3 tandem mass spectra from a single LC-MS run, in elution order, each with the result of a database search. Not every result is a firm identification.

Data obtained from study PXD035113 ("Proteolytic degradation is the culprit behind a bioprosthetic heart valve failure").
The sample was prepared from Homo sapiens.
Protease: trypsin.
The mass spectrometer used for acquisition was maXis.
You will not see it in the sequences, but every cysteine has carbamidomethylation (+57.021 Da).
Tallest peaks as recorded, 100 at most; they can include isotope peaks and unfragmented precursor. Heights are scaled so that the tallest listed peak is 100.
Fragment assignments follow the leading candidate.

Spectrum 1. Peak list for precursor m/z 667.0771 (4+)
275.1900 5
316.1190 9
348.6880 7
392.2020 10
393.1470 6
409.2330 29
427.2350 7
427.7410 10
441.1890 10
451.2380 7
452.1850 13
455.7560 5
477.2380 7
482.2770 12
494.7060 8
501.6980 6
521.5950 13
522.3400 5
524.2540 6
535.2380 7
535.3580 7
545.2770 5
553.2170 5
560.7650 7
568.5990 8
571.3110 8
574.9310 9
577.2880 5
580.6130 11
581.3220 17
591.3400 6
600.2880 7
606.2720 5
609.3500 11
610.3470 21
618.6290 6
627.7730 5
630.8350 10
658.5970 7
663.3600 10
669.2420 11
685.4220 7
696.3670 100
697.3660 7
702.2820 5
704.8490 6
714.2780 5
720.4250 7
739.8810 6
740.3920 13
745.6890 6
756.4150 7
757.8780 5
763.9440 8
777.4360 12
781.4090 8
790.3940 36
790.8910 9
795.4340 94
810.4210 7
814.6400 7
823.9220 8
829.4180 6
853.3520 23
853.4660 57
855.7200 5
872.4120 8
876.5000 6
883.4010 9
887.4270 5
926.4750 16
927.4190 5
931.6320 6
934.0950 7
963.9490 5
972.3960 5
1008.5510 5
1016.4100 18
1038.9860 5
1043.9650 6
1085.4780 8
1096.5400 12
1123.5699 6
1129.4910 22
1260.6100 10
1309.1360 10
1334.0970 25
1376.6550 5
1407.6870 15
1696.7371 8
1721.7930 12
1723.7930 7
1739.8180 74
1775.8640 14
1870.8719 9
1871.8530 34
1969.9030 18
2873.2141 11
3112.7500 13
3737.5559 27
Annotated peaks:
535.36 → y4
1008.55 → y8
1123.57 → y9
1260.61 → y10
1407.69 → y11
739.88 → y12++
790.39 → y13++
1739.82 → y14
580.61 → y14+++
1870.87 → y15
1969.90 → y16
482.28 → b4
696.37 → b6
348.69 → b6++
795.43 → b7
926.48 → b8
876.50 → y7-H2O
1721.79 → y14-H2O
927.42 → y15-NH3++
777.44 → b7-H2O
535.24 → b9-NH3++
697.37 → b6 isotope
790.89 → y13++ isotope
Matches: {"VRPEVDVMCTAFHDNEETFLKK": 0.99}
Peptide ends: one end was not made by the enzyme

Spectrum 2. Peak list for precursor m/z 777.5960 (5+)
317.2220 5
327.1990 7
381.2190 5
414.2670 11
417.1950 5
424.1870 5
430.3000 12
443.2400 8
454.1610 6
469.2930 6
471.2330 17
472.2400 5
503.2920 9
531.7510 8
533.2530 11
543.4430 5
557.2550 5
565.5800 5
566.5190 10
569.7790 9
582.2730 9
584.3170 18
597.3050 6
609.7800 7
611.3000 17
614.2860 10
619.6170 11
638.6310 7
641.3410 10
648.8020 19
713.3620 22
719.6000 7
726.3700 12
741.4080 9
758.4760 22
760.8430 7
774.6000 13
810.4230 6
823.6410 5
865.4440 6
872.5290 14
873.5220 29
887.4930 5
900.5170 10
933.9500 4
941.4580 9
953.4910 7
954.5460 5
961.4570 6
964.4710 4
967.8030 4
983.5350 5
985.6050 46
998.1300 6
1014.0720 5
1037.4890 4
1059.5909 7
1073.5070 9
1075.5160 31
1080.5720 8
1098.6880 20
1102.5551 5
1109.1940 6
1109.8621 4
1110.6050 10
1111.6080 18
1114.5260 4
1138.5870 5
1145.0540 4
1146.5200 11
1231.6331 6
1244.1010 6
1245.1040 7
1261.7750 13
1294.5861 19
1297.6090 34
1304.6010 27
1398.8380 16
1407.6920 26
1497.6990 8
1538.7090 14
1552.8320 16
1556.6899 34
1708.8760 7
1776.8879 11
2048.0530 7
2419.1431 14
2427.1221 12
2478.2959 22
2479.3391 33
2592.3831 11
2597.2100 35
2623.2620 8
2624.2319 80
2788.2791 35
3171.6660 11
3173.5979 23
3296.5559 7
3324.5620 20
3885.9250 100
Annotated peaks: -
Matches: none found

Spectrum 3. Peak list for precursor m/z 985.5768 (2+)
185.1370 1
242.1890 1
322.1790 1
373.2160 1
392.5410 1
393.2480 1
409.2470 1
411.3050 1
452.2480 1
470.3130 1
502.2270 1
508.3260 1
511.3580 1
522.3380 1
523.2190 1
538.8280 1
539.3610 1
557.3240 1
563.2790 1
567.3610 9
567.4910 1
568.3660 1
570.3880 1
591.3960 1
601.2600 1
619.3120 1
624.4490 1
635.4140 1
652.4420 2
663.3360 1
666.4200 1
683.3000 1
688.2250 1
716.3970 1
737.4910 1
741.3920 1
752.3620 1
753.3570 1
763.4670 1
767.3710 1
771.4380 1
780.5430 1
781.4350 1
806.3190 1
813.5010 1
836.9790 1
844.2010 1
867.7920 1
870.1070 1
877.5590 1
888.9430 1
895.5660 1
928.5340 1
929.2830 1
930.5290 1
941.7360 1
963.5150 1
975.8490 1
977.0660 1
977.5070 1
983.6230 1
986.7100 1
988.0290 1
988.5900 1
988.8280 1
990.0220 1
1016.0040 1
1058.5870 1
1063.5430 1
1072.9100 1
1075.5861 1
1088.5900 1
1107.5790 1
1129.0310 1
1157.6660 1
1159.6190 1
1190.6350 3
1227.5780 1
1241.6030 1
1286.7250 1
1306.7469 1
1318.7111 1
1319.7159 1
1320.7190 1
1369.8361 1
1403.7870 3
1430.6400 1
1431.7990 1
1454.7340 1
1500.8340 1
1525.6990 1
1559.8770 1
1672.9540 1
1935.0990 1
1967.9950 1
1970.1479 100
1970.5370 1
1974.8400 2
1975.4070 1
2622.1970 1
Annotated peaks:
470.31 → y4
567.36 → y5
666.42 → y6
813.50 → y7
928.53 → y8
1075.59 → y9
1190.64 → y10
1318.71 → y11
1431.80 → y12
716.40 → y12++
1559.88 → y13
1672.95 → y14
836.98 → y14++
411.31 → b4
539.36 → b5
652.44 → b6
780.54 → b7
895.57 → b8
1157.67 → b10
1403.79 → b12
1500.83 → b13
1058.59 → y9-NH3
771.44 → y13-H2O++
522.34 → b5-NH3
635.41 → b6-NH3
877.56 → b8-H2O
1286.73 → b11-H2O
511.36 → a5
624.45 → a6
977.07 → prec-NH3++
1970.15 → prec
568.37 → y5 isotope
Matches: {"LALLQLKDFDFVPPVVR": 0.90}
Peptide ends: one end was not made by the enzyme